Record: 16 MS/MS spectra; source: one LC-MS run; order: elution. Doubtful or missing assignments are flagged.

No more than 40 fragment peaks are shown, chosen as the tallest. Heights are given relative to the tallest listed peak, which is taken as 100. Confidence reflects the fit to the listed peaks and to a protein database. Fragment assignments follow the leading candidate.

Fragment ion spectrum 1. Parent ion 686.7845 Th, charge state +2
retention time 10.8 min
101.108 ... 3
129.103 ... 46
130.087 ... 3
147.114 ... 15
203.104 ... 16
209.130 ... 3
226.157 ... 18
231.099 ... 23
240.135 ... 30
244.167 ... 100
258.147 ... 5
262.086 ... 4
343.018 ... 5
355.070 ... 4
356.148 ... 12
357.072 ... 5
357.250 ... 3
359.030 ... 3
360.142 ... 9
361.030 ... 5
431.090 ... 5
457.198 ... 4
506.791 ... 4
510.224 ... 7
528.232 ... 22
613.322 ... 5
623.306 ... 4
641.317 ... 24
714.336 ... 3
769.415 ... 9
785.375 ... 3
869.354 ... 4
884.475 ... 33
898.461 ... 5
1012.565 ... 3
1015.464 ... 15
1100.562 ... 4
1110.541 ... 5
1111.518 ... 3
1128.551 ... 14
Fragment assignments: 101.108 [imm. K], 129.103 [y1-H2O], 130.087 [y1-NH3], 147.114 [y1], 262.086 [b2], 869.354 [y7]
Candidate sequences:
1. NM(ox)EIM(ox)NTMNDK, 65%
2. NM(ox)EIMNTM(ox)NDK, 25%

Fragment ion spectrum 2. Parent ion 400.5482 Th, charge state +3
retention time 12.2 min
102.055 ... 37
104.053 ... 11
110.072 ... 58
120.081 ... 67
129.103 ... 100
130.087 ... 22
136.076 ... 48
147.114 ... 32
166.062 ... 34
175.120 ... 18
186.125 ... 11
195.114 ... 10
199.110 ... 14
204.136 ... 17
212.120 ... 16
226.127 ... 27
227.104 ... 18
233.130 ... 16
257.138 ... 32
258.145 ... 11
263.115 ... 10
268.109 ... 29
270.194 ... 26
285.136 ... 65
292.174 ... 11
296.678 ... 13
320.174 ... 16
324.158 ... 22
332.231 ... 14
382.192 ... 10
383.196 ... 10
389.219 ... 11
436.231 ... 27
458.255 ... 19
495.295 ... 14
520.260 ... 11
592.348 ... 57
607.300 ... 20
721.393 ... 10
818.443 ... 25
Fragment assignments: 102.055 [imm. E], 110.072 [imm. H], 120.081 [imm. F], 129.103 [y1-H2O], 130.087 [y1-NH3], 136.076 [imm. Y], 147.114 [y1], 186.125 [y2-H2O], 195.114 [internal PP], 199.110 [internal PE-CO], 204.136 [y2], 227.104 [internal PE], 257.138 [a2], 285.136 [b2], 296.678 [y5 2+], 324.158 [internal PPE], 332.231 [y3], 382.192 [b3], 389.219 [internal PYK], 458.255 [y8 2+], 495.295 [y4], 592.348 [y5], 721.393 [y6], 818.443 [y7]
Candidate sequences:
1. FHPPEPYKGK, 99%

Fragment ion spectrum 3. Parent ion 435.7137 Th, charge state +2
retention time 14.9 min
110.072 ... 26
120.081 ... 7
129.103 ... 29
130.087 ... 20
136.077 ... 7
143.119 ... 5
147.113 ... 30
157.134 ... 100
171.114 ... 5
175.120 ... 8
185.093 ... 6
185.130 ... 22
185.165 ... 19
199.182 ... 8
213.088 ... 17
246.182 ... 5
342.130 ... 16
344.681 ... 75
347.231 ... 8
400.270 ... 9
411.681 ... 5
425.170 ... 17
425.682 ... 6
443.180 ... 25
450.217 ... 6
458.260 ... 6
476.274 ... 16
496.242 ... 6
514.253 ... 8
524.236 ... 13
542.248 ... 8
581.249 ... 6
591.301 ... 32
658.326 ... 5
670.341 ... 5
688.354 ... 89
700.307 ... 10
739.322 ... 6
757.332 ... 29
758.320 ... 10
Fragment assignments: 136.077 [imm. Y], 143.119 [a2], 171.114 [b2], 175.120 [y1], 450.217 [y4], 700.307 [y6], 739.322 [y7-H2O], 757.332 [y7]
Candidate sequences:
1. IGSYSGMR, 90%

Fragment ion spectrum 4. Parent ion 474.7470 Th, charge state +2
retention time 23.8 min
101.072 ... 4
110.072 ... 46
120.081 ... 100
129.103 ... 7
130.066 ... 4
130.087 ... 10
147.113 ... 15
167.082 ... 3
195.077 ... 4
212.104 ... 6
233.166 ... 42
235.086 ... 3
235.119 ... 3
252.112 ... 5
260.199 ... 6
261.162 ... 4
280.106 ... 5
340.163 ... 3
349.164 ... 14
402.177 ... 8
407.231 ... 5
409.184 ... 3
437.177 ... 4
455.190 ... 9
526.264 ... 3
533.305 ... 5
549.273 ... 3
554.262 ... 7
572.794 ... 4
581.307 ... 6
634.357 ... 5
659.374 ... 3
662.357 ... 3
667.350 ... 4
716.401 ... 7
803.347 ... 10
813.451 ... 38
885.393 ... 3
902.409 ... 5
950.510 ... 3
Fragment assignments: 101.072 [imm. Q], 129.103 [y1-H2O], 130.087 [y1-NH3], 147.113 [y1], 549.273 [y5], 554.262 [b6-H2O], 662.357 [y6]
Candidate sequences:
1. TGQLGDVMK, 90%

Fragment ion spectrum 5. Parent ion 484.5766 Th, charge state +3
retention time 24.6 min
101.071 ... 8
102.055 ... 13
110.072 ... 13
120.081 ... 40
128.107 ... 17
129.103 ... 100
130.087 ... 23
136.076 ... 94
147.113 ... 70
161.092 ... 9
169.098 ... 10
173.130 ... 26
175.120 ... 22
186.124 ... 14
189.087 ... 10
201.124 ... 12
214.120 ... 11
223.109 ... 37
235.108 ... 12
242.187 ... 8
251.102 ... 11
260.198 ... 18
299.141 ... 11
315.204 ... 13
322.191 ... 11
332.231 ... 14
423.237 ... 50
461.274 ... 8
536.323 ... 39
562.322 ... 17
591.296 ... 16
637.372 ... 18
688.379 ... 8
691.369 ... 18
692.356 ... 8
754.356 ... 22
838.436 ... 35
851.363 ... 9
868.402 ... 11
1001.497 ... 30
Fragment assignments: 102.055 [imm. E], 120.081 [imm. F], 129.103 [y1-H2O], 130.087 [y1-NH3], 136.076 [imm. Y], 147.113 [y1], 161.092 [internal TS-CO], 173.130 [a2], 186.124 [internal GK], 189.087 [internal TS], 201.124 [b2], 223.109 [internal SY-CO], 251.102 [internal SY], 315.204 [y3-NH3], 332.231 [y3], 461.274 [y4], 562.322 [y5], 691.369 [y6], 838.436 [y7], 1001.497 [y8]
Candidate sequences:
1. VTSYYFETEGKK, 99%

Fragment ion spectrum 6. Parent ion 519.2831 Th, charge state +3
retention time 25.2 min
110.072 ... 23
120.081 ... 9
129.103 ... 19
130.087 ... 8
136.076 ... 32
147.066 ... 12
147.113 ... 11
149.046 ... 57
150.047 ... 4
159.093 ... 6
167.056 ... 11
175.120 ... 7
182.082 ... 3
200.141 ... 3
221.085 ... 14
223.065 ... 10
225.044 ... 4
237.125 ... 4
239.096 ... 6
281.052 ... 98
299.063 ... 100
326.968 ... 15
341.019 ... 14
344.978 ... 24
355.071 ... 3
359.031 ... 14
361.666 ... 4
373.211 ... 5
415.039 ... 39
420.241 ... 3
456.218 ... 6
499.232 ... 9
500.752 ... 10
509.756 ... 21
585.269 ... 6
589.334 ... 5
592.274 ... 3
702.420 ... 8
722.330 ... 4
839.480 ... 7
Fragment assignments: 110.072 [imm. H], 175.120 [y1], 420.241 [y7 2+], 589.334 [y5], 702.420 [y6], 839.480 [y7]
Candidate sequences:
1. KNIDM(ox)VHLESVVR, 90%

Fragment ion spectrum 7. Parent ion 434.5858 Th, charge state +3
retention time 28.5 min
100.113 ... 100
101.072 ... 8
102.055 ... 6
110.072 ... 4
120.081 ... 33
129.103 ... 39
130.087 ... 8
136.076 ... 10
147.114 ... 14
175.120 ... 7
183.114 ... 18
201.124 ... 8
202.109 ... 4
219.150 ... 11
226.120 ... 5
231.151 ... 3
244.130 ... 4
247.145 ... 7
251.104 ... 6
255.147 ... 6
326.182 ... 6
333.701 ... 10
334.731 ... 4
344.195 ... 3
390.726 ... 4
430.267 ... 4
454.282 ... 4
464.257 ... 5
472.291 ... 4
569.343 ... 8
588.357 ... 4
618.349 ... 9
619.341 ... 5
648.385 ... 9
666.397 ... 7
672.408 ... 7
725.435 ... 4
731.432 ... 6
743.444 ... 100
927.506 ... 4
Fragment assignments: 101.072 [imm. Q], 102.055 [a1], 129.103 [y1-H2O], 130.087 [y1-NH3], 147.114 [y1], 201.124 [a2], 430.267 [y7 2+], 618.349 [y5], 731.432 [y6]
Candidate sequences:
1. EVVDKLTELQK, 90%

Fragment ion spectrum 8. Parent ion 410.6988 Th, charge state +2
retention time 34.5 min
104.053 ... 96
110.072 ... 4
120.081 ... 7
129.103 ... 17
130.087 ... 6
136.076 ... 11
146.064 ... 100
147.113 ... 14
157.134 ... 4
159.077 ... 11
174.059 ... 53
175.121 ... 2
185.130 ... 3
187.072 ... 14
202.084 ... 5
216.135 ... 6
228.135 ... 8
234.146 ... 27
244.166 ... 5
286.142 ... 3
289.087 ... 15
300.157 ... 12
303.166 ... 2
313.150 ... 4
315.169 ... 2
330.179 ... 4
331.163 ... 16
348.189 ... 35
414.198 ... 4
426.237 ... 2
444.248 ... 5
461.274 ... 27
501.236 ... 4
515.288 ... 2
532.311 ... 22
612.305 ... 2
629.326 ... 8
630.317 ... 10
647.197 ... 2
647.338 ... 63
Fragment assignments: 104.053 [imm. M], 129.103 [y1-H2O], 130.087 [y1-NH3], 146.064 [a1], 147.113 [y1], 157.134 [internal AL-CO], 159.077 [internal DA-CO], 174.059 [b1], 185.130 [internal AL], 187.072 [internal DA], 202.084 [internal NS], 216.135 [y2-H2O], 228.135 [internal LN], 234.146 [y2], 289.087 [b2], 300.157 [internal DAL], 315.169 [y6-H2O 2+], 330.179 [y3-H2O], 331.163 [y3-NH3], 348.189 [y3], 414.198 [internal DALN], 444.248 [y4-NH3], 461.274 [y4], 515.288 [y5-NH3], 532.311 [y5], 629.326 [y6-H2O], 630.317 [y6-NH3], 647.338 [y6]
Candidate sequences:
1. (ac)-MDALNSK, 99%

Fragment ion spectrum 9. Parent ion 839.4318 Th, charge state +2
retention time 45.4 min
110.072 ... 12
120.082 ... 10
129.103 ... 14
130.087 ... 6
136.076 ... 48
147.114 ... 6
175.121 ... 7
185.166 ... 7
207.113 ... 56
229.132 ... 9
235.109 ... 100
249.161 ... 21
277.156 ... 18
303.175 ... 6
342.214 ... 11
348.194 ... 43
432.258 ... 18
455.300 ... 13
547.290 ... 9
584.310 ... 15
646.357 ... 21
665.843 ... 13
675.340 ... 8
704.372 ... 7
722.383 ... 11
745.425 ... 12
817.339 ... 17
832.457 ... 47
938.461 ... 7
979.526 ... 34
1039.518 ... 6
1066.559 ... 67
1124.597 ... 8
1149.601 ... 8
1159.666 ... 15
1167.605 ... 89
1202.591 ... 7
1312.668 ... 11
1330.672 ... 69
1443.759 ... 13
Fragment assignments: 120.082 [imm. F], 129.103 [y1-H2O], 130.087 [y1-NH3], 136.076 [imm. Y], 147.114 [y1], 207.113 [a2], 235.109 [b2], 249.161 [internal YI-CO], 277.156 [internal YI], 348.194 [b3], 432.258 [y3], 547.290 [y4], 584.310 [y10 2+], 646.357 [y5], 665.843 [y11 2+], 722.383 [y12 2+], 745.425 [y6], 832.457 [y7], 979.526 [y8], 1066.559 [y9], 1149.601 [y10-H2O], 1167.605 [y10], 1312.668 [y11-H2O], 1330.672 [y11], 1443.759 [y12]
Candidate sequences:
1. AYIYTSFSVVDREK, 99%

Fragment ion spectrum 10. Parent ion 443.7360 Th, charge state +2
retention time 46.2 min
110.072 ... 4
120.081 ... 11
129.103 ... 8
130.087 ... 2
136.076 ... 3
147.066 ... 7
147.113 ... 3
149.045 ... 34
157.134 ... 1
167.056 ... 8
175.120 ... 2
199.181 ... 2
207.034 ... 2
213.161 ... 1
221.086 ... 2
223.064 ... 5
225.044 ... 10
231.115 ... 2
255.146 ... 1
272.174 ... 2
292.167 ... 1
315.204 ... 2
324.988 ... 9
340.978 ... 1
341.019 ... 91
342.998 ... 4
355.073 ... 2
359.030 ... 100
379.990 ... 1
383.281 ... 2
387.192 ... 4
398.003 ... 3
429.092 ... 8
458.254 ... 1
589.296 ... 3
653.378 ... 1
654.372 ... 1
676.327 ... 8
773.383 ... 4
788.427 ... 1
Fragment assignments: 175.120 [y1], 255.146 [y2-NH3], 272.174 [y2], 387.192 [y6 2+], 458.254 [y3], 589.296 [y4], 676.327 [y5], 773.383 [y6]
Candidate sequences:
1. LPSMWPR, 90%

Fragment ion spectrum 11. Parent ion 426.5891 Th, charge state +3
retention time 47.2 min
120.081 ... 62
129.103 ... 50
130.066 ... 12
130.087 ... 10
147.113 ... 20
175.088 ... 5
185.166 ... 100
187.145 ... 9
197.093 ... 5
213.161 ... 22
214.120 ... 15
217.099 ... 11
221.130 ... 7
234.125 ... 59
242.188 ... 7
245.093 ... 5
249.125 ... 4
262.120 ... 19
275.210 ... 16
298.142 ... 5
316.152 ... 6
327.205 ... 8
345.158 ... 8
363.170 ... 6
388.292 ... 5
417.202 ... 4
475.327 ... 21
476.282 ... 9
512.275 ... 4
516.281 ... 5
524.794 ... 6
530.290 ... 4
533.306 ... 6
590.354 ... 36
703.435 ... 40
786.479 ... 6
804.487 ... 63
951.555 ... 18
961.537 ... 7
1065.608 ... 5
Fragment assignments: 120.081 [imm. F], 129.103 [y1-H2O], 130.087 [y1-NH3], 147.113 [y1], 185.166 [a2], 213.161 [b2], 214.120 [internal VN], 221.130 [internal FT-CO], 234.125 [internal NF-CO], 242.188 [internal LK], 249.125 [internal FT], 262.120 [internal NF], 275.210 [y2], 298.142 [internal LDS-H2O], 316.152 [internal LDS], 327.205 [b3], 345.158 [internal NFT-H2O], 363.170 [internal NFT], 388.292 [y3], 417.202 [internal TLDS], 475.327 [y4], 476.282 [y8 2+], 524.794 [y9-NH3 2+], 533.306 [y9 2+], 590.354 [y5], 703.435 [y6], 786.479 [y7-H2O], 804.487 [y7], 951.555 [y8], 1065.608 [y9]
Candidate sequences:
1. LVNFTLDSLKK, 99%

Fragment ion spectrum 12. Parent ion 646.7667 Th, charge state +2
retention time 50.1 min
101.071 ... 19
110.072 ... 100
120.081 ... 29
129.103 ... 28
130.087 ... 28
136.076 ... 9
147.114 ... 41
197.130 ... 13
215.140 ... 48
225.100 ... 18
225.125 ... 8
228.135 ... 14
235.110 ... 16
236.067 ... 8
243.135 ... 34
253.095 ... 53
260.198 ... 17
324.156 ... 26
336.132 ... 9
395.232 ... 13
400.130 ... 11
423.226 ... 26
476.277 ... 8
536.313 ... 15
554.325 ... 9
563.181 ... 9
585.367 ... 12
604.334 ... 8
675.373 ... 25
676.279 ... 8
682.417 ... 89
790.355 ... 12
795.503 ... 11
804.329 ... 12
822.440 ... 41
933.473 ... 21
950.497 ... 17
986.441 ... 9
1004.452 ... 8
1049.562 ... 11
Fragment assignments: 101.071 [imm. Q], 120.081 [imm. F], 790.355 [y6]
Candidate sequences:
1. (pyro)-QEDFDQEGWR, 60%
Further peaks fit a co-eluting peptide: DHM(ox)YLQLSHLPPEVLK [z=3] - 147.114 [y1], 253.095 [b2], 260.198 [y2], 400.130 [b3], 676.279 [b5], 682.417 [y6], 804.329 [b6], 1004.452 [b8]

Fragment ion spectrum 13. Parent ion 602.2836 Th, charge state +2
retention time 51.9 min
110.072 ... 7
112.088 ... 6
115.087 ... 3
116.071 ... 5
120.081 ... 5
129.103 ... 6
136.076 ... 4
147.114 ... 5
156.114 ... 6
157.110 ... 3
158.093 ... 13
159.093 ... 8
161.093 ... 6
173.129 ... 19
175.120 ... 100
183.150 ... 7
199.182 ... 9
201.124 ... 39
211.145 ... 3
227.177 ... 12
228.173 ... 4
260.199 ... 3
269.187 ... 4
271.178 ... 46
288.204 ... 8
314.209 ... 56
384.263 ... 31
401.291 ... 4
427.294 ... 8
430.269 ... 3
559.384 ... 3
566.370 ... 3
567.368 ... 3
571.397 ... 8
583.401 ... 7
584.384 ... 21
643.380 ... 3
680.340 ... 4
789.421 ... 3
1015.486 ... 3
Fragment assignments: 120.081 [imm. F], 129.103 [y1-H2O], 147.114 [y1], 161.093 [a2], 260.199 [y2], 1015.486 [y9]
Candidate sequences:
1. TSSGSDFFDLK, 90%

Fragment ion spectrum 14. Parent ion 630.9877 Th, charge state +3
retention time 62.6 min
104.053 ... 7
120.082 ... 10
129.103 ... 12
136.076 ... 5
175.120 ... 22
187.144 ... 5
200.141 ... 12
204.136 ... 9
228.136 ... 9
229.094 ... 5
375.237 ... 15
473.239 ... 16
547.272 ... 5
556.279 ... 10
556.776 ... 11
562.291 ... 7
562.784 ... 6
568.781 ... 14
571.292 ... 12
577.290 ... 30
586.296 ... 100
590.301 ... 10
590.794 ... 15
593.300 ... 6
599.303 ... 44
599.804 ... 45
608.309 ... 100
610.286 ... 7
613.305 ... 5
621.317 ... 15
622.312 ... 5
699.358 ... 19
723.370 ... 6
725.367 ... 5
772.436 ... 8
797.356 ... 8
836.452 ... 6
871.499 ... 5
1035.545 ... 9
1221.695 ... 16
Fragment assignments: 104.053 [imm. M], 120.082 [imm. F], 129.103 [y1-H2O], 204.136 [y2], 229.094 [b2], 772.436 [y7], 871.499 [y8]
Candidate sequences:
1. NNEFEVMGVVNNQLVGK, 90%
Further peaks fit a co-eluting peptide: NLAQLLGYENK [z=2] - 228.136 [b2], 610.286 [y5], 723.370 [y6], 836.452 [y7], 1035.545 [y9]

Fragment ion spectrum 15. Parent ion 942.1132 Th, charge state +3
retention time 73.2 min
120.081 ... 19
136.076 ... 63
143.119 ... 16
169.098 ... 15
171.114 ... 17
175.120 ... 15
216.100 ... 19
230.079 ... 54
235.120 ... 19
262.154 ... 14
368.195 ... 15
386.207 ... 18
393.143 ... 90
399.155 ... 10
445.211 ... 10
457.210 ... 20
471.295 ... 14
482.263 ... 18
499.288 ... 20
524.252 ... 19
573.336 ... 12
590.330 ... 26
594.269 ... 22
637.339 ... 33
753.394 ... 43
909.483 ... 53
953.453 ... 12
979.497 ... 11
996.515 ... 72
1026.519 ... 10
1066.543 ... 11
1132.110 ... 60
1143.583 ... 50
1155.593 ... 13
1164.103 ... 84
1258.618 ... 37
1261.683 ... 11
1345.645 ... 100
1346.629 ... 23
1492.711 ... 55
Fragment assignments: 120.081 [imm. F], 136.076 [imm. Y], 175.120 [y1], 399.155 [b4], 524.252 [y4], 637.339 [y5], 979.497 [y8], 1066.543 [y18-H2O 2+]
Candidate sequences:
1. DDPAFEVPHVFPEYTTDNIITM(ox)TR, 60%

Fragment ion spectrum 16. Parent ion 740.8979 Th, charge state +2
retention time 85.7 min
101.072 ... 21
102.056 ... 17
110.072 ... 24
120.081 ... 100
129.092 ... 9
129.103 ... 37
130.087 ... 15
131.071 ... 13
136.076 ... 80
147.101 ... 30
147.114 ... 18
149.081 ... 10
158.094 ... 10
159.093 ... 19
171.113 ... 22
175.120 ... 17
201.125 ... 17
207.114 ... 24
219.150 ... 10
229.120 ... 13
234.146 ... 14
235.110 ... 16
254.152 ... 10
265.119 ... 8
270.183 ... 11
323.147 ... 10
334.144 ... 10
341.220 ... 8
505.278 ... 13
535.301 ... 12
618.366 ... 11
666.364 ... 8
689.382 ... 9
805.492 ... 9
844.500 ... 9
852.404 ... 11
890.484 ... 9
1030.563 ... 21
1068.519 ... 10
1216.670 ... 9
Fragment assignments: 136.076 [imm. Y], 158.094 [y1-NH3], 159.093 [imm. W], 175.120 [y1], 265.119 [b2], 334.144 [b3-H2O], 844.500 [y8], 1030.563 [y9], 1216.670 [y11]
Candidate sequences:
1. YTSVWDALVTIGR, 90%

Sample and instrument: This sample is of Saccharomyces cerevisiae origin. The study screens AMPylated (and phosphorylated) proteins in yeast mitochondria from wild-type cells and cells lacking the SelO-family AMPylase Fmp40. Percoll-purified mitochondria from both strains were analysed label-free, alongside Trx3-myc pull-downs from both backgrounds. A role for Atp16 serine 29 modification in ATP synthase coupling was then tested with point mutants. Experimental condition: material: mitochondria; genotype: fmp40 deletion; method: Orbitrap Exploris 480, DDA positive mode. Digestion was done with trypsin. Spectra were acquired by HCD fragmentation.